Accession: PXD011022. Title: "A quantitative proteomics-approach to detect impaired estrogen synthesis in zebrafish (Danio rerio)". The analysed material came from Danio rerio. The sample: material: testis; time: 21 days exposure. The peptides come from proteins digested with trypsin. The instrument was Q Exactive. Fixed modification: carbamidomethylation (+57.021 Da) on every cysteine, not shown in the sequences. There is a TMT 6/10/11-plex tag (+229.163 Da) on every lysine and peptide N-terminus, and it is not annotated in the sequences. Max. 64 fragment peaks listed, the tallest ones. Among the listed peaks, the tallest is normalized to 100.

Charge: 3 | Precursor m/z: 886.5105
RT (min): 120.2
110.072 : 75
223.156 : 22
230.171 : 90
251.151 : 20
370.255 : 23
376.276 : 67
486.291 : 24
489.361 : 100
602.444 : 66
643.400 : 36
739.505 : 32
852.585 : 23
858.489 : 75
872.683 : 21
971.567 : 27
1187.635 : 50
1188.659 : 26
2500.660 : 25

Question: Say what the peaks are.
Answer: 376.276 y1; 489.361 y2; 602.444 y3; 739.505 y4; 370.255 y4++; 852.585 y5; 643.400 b4; 858.489 b6; 971.567 b7; 1187.635 b9; 223.156 internal-LH-CO; 251.151 internal-LH; 110.072 immonium H; 230.171 intact tag

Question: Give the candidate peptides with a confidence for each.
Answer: VTVNTNITDLNDYLLHILK (prob. 99%)